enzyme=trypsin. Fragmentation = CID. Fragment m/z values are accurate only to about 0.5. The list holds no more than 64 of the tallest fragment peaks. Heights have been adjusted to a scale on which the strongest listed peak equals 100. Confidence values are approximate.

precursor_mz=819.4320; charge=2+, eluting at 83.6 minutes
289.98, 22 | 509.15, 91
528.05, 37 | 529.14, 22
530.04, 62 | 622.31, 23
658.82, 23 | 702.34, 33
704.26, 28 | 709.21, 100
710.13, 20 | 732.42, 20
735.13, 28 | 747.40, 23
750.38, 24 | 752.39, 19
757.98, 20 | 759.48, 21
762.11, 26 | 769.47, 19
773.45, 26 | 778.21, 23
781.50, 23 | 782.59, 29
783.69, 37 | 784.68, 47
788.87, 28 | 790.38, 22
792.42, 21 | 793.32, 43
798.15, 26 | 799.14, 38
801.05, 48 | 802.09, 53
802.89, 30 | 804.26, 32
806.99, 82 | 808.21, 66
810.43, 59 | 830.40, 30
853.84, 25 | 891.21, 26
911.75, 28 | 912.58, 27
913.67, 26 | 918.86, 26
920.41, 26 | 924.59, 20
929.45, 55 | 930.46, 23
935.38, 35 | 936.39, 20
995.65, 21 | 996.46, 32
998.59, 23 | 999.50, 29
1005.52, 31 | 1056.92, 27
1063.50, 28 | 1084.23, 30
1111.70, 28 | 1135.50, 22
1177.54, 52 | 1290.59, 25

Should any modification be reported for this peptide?
Yes. The peptide carries the following: carbamidomethylation on C12.

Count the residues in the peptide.
A total of 14 residues.

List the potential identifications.
1. SFLLNQLLSLSC[Carbamidomethyl]DK - 0.99

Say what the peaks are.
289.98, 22 [unassigned] | 509.15, 91 [y4]
528.05, 37 [unassigned] | 529.14, 22 [unassigned]
530.04, 62 [unassigned] | 622.31, 23 [y5]
658.82, 23 [unassigned] | 702.34, 33 [y12^2]
704.26, 28 [unassigned] | 709.21, 100 [y6]
710.13, 20 [y6 isotope] | 732.42, 20 [unassigned]
735.13, 28 [unassigned] | 747.40, 23 [unassigned]
750.38, 24 [unassigned] | 752.39, 19 [unassigned]
757.98, 20 [unassigned] | 759.48, 21 [unassigned]
762.11, 26 [unassigned] | 769.47, 19 [unassigned]
773.45, 26 [unassigned] | 778.21, 23 [unassigned]
781.50, 23 [unassigned] | 782.59, 29 [unassigned]
783.69, 37 [unassigned] | 784.68, 47 [unassigned]
788.87, 28 [unassigned] | 790.38, 22 [unassigned]
792.42, 21 [unassigned] | 793.32, 43 [unassigned]
798.15, 26 [unassigned] | 799.14, 38 [unassigned]
801.05, 48 [unassigned] | 802.09, 53 [unassigned]
802.89, 30 [unassigned] | 804.26, 32 [unassigned]
806.99, 82 [unassigned] | 808.21, 66 [unassigned]
810.43, 59 [precursor-H2O^2] | 830.40, 30 [unassigned]
853.84, 25 [unassigned] | 891.21, 26 [unassigned]
911.75, 28 [unassigned] | 912.58, 27 [unassigned]
913.67, 26 [unassigned] | 918.86, 26 [unassigned]
920.41, 26 [unassigned] | 924.59, 20 [unassigned]
929.45, 55 [b8] | 930.46, 23 [b8 isotope]
935.38, 35 [y8] | 936.39, 20 [y8 isotope]
995.65, 21 [unassigned] | 996.46, 32 [unassigned]
998.59, 23 [unassigned] | 999.50, 29 [b9-NH3]
1005.52, 31 [unassigned] | 1056.92, 27 [unassigned]
1063.50, 28 [y9] | 1084.23, 30 [unassigned]
1111.70, 28 [unassigned] | 1135.50, 22 [unassigned]
1177.54, 52 [y10] | 1290.59, 25 [y11]

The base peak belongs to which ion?
The peak at m/z 709.21 is y6: the last 6 residues (SLSCDK), charge 1+.